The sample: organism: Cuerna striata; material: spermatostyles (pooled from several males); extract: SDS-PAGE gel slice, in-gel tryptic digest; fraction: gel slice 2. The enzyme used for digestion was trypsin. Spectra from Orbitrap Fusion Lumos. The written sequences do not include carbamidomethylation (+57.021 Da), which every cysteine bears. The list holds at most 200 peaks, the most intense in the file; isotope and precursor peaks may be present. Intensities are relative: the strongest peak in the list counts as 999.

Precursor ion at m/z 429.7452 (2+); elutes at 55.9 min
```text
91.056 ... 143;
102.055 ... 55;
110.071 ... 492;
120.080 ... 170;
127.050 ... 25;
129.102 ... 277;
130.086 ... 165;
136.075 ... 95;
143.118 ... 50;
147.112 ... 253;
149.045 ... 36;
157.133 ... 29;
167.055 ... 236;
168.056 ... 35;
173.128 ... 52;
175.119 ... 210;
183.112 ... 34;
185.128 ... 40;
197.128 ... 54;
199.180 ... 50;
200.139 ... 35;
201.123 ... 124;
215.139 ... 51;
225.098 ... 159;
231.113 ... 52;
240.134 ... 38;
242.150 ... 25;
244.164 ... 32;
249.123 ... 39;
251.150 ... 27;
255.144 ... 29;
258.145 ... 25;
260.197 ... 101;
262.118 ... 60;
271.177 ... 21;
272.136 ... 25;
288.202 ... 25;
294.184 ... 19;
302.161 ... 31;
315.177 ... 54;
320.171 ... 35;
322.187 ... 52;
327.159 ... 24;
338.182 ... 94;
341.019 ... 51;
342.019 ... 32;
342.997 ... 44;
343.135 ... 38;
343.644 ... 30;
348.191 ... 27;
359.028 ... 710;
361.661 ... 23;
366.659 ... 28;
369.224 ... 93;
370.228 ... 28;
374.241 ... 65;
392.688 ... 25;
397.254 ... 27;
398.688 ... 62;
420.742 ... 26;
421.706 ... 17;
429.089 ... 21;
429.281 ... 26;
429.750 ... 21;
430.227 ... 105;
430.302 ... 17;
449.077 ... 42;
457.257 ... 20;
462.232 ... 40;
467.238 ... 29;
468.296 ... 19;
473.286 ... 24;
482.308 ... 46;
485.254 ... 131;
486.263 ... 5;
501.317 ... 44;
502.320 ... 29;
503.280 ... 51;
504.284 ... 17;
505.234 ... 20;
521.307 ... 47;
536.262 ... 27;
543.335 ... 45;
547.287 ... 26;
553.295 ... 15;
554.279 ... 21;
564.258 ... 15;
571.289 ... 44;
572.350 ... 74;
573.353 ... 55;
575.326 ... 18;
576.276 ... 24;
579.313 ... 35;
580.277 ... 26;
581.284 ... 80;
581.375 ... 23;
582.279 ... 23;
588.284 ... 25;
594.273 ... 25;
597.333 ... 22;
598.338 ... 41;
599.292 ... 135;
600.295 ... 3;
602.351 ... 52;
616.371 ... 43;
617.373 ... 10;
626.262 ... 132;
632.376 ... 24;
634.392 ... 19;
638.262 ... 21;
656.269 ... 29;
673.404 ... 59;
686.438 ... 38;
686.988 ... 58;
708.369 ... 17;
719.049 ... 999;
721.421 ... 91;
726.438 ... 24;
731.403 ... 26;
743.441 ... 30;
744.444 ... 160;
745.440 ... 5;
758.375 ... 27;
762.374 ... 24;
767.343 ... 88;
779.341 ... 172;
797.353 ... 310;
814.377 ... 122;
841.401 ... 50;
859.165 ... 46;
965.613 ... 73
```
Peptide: HSIFNIK
How sure: 99%
Molecular formula: C40H63N11O10 | Explained intensity: 26% | Neutral mass: 857.476 Da
Assigned peaks: y1 +K = 147.112 | y2 +I = 260.197 | y3 +N = 374.241 | y4 +F = 521.307 | y5 +I = 634.392 | y6 +S = 721.421 | b2 +HS = 225.098 | b3 +I = 338.182 | b4 +F = 485.254 | b5 +N = 599.292 | y1-H2O = 129.102 | y1-NH3 = 130.086 | b3-H2O = 320.171 | b4-H2O = 467.238 | b5-H2O = 581.284 | a4 = 457.257 | parent-H2O^2+ = 420.742 | internal SIF = 348.191 | internal SIFN = 462.232 | imm H = 110.071 | imm F = 120.080 | b5 isotope = 600.295